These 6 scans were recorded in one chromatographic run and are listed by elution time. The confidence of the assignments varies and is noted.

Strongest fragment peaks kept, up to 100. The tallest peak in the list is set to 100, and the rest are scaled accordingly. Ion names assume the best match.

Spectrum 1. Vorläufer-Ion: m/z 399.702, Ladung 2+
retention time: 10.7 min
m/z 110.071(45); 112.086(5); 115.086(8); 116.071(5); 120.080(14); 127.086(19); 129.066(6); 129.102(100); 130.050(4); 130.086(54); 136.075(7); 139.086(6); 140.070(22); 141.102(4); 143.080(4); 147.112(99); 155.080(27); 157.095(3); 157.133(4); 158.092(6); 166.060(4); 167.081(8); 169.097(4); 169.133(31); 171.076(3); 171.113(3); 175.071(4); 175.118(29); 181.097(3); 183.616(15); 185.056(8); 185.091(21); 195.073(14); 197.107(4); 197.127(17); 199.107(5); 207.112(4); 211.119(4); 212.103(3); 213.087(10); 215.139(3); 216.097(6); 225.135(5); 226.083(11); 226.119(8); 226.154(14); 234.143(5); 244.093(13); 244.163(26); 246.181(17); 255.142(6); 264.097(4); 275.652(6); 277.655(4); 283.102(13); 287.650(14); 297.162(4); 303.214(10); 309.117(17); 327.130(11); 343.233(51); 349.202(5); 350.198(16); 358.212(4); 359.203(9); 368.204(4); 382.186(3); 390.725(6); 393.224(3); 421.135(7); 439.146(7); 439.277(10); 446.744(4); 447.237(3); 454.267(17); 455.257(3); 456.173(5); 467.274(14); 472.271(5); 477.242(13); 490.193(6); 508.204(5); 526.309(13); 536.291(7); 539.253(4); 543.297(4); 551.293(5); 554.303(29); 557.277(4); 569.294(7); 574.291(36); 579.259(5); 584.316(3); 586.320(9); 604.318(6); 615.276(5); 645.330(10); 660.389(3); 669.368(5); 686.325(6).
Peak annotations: 147.11 (y1 +K), 246.18 (y2 +V), 343.23 (y3 +P), 472.27 (y4 +E), 586.32 (y5 +N), 213.09 (b2 +ET[Dehydrated]), 327.13 (b3 +N), 456.17 (b4 +E), 129.10 (y1-H2O), 130.09 (y1-NH3), 454.27 (y4-H2O), 569.29 (y5-NH3), 195.07 (b2-H2O), 309.12 (b3-H2O), 439.15 (b4-NH3), 185.09 (a2)
ID: ET[Dehydrated]NEPVK
How sure: likely, 65%
Lower-ranked matches: E[Dehydrated]TNEPVK [unlikely, 25%]

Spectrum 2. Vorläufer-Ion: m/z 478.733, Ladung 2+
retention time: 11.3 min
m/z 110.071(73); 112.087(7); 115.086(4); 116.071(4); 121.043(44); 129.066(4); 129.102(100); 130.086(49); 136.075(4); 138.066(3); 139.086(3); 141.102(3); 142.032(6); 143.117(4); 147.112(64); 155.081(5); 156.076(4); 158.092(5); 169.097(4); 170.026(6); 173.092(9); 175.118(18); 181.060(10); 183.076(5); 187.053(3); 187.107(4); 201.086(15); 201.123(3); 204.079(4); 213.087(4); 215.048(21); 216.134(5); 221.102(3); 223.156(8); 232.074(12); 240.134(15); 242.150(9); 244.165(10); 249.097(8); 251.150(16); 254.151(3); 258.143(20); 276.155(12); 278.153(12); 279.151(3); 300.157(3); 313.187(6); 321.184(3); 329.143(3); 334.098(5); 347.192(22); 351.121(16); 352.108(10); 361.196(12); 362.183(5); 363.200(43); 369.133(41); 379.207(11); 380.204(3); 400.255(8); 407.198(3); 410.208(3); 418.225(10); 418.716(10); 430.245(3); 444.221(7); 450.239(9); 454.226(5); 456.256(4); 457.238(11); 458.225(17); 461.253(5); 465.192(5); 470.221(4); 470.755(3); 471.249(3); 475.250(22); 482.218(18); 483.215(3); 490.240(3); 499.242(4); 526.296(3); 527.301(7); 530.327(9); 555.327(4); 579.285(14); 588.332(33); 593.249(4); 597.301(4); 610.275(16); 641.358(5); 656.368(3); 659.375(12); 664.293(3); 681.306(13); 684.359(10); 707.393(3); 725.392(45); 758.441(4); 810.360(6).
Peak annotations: 147.11 (y1 +K), 276.16 (y2 +E), 347.19 (y3 +A), 475.25 (y4 +Q), 588.33 (y5 +L), 725.39 (y6 +H), 363.20 (y6^2+), 232.07 (b2 +CQ), 369.13 (b3 +H), 482.22 (b4 +L), 610.28 (b5 +Q), 681.31 (b6 +A), 810.36 (b7 +E), 129.10 (y1-H2O), 130.09 (y1-NH3), 258.14 (y2-H2O), 457.24 (y4-H2O), 458.23 (y4-NH3), 418.23 (y7-H2O^2+), 418.72 (y7-NH3^2+), 215.05 (b2-NH3), 351.12 (b3-H2O), 352.11 (b3-NH3), 465.19 (b4-NH3), 593.25 (b5-NH3), 204.08 (a2), 454.23 (a4), 470.22 (precursor-NH3^2+), 173.09 (internal AE-CO), 183.08 (internal AE-H2O), 201.09 (internal AE), 223.16 (internal HL-CO), 242.15 (internal LQ), 251.15 (internal HL), 313.19 (internal LQA), 329.14 (internal QAE), 379.21 (internal QHL), 110.07 (imm H)
ID: CQHLQAEK
How sure: probable, 90%

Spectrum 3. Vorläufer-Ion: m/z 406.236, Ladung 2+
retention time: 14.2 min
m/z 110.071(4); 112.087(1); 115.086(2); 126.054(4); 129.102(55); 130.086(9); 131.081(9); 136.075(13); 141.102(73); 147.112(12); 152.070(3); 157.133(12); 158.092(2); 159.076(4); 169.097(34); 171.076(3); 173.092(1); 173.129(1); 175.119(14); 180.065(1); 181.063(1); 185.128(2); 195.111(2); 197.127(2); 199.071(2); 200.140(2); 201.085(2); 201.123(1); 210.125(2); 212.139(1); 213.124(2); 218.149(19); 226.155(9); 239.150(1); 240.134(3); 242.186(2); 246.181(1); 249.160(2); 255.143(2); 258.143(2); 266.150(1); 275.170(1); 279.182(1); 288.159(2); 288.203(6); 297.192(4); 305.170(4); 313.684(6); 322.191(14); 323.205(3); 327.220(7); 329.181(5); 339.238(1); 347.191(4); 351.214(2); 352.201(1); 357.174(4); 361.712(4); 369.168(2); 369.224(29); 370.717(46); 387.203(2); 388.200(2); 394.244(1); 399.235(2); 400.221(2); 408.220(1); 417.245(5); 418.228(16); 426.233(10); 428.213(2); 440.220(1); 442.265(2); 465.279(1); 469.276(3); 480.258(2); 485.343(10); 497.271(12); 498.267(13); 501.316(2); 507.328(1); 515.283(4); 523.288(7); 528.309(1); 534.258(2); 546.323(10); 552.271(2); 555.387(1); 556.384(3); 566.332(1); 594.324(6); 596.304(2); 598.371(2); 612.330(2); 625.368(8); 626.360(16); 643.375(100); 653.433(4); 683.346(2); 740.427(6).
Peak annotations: 147.11 (y1 +K), 218.15 (y2 +A), 347.19 (y3 +E), 418.23 (y4 +A), 546.32 (y5 +K), 643.38 (y6 +P), 322.19 (y6^2+), 740.43 (y7 +P), 370.72 (y7^2+), 169.10 (b2 +AP), 266.15 (b3 +P), 394.24 (b4 +K), 465.28 (b5 +A), 594.32 (b6 +E), 129.10 (y1-H2O), 130.09 (y1-NH3), 200.14 (y2-H2O), 201.12 (y2-NH3), 329.18 (y3-H2O), 400.22 (y4-H2O), 528.31 (y5-H2O), 625.37 (y6-H2O), 361.71 (y7-H2O^2+), 141.10 (a2), 173.09 (internal AE-CO), 195.11 (internal PP), 201.09 (internal AE), 226.16 (internal PK), 297.19 (internal PKA), 323.21 (internal PPK), 426.23 (internal PKAE), 497.27 (internal PKAEA), 523.29 (internal PPKAE)
ID: APPKAEAK
How sure: confident, 99%
Calculated monoisotopic mass: 810.4600 Da
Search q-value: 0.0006
Specificity: one end was not made by the enzyme

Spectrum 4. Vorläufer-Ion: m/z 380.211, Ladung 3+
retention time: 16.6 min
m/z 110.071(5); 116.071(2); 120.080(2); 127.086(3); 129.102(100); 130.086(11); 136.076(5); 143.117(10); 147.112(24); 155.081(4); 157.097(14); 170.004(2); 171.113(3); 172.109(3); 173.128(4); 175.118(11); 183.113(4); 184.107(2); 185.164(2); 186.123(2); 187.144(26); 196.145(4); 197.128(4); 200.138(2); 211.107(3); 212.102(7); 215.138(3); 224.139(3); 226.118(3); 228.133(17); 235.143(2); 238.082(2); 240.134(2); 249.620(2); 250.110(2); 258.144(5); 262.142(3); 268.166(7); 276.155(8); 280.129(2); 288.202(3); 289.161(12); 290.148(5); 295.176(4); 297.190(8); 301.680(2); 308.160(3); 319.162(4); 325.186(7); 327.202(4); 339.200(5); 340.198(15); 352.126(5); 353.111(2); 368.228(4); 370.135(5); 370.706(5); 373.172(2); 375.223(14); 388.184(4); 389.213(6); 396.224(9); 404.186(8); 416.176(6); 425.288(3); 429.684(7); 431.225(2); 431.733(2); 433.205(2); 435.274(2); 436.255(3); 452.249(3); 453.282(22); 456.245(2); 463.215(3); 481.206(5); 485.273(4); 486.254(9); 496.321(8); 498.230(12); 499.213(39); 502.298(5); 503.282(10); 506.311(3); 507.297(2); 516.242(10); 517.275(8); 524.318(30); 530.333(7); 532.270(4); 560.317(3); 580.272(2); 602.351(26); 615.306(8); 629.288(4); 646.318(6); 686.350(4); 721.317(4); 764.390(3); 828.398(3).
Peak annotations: 147.11 (y1 +K), 262.14 (y2 +D), 319.16 (y3 +G), 388.18 (y4 +S[Dehydrated]), 516.24 (y5 +Q), 615.31 (y6 +V), 308.16 (y6^2+), 686.35 (y7 +A), 186.12 (b2 +KG), 340.20 (b4 +PG), 453.28 (b5 +L), 524.32 (b6 +A), 129.10 (y1-H2O), 130.09 (y1-NH3), 498.23 (y5-H2O), 499.21 (y5-NH3), 249.62 (y5-H2O^2+), 250.11 (y5-NH3^2+), 435.27 (b5-H2O), 436.26 (b5-NH3), 506.31 (b6-H2O), 507.30 (b6-NH3), 425.29 (a5), 496.32 (a6), 212.10 (internal GPG), 268.17 (internal PGL), 325.19 (internal GPGL), 339.20 (internal PGLA), 370.14 (internal QS[Dehydrated]GD)
ID: KGPGLAVQS[Dehydrated]GDK
How sure: probable, 85%
Calculated monoisotopic mass: 1137.6142 Da
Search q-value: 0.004

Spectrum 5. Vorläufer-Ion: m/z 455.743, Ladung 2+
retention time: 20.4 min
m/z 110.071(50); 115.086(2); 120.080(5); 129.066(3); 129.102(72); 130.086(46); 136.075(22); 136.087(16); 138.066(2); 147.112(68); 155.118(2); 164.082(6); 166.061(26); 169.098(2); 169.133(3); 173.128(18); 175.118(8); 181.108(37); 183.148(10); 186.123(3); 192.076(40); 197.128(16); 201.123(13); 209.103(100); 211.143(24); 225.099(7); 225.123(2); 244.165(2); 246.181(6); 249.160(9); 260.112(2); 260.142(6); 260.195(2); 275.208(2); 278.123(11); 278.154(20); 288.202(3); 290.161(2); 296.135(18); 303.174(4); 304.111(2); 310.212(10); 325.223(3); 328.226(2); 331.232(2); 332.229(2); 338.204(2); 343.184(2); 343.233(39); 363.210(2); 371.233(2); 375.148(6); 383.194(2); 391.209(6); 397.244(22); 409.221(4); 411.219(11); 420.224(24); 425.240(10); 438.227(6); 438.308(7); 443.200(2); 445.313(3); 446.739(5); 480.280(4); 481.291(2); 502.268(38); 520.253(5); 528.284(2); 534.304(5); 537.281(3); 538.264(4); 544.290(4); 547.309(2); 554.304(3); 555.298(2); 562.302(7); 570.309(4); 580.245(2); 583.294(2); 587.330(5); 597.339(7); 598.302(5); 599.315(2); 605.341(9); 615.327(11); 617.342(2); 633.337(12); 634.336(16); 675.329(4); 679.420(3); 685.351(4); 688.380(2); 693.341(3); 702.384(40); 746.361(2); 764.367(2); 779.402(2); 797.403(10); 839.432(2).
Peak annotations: 147.11 (y1 +K), 278.15 (y2 +M), 502.27 (y4 +Q[Ammonia-loss]I), 702.38 (y6 +SI), 839.43 (y7 +H), 420.22 (y7^2+), 209.10 (b2 +AH), 296.14 (b3 +S), 409.22 (b4 +I), 520.25 (b5 +Q[Ammonia-loss]), 633.34 (b6 +I), 764.37 (b7 +M), 129.10 (y1-H2O), 130.09 (y1-NH3), 260.14 (y2-H2O), 685.35 (y6-NH3), 343.18 (y6-NH3^2+), 411.22 (y7-H2O^2+), 278.12 (b3-H2O), 391.21 (b4-H2O), 615.33 (b6-H2O), 746.36 (b7-H2O), 181.11 (a2), 605.34 (a6), 446.74 (precursor-H2O^2+), 173.13 (internal SI-CO), 197.13 (internal IQ[Ammonia-loss]-CO), 201.12 (internal SI), 225.10 (internal HS), 225.12 (internal IQ[Ammonia-loss]), 338.20 (internal IQ[Ammonia-loss]I), 425.24 (internal SIQ[Ammonia-loss]I), 110.07 (imm H)
ID: AHSIQ[Ammonia-loss]IMK
How sure: likely, 70%

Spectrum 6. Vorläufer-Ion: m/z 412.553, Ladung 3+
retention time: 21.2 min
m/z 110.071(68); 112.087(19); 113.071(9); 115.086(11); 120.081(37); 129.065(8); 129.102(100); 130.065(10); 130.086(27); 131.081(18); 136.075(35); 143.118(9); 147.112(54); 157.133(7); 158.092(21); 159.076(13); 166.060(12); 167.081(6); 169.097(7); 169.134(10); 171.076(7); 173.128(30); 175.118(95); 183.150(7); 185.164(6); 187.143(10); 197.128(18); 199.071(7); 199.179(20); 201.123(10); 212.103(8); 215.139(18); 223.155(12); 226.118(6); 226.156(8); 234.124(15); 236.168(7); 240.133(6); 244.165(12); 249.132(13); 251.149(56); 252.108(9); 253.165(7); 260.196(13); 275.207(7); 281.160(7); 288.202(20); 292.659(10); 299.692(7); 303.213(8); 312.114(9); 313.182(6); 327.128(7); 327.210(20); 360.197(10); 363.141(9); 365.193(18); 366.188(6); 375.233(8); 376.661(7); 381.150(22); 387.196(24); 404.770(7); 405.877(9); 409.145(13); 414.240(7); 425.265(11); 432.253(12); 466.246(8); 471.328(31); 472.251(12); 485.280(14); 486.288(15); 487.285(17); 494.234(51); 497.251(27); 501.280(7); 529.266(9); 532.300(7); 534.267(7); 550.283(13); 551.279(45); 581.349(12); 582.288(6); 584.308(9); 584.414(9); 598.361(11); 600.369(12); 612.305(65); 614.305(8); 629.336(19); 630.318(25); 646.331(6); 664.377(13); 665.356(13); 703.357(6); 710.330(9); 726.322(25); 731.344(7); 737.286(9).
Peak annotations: 175.12 (y1 +R), 288.20 (y2 +L), 375.23 (y3 +S), 432.25 (y4 +G), 501.28 (y5 +S[Dehydrated]), 629.34 (y6 +Q), 251.15 (b2 +LH), 365.19 (b3 +N), 494.23 (b4 +E), 158.09 (y1-NH3), 414.24 (y4-H2O), 612.31 (y6-NH3), 223.16 (a2), 363.14 (internal HNE-H2O), 381.15 (internal HNE), 110.07 (imm H), 112.09 (imm R-NH3)
ID: LHNELQS[Dehydrated]GSLR
How sure: probable, 85%
Calculated monoisotopic mass: 1234.6418 Da
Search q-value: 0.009

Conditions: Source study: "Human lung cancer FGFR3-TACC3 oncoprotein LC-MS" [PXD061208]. Source species: Homo sapiens. The sample: strain: A549; material: cell lysate immunoprecipitate; genotype: FGFR3 overexpression; extract: anti-FLAG immunoprecipitation. Proteins were subjected to digestion with trypsin. Mass spectrometer Orbitrap Exploris 480, fragmentation HCD.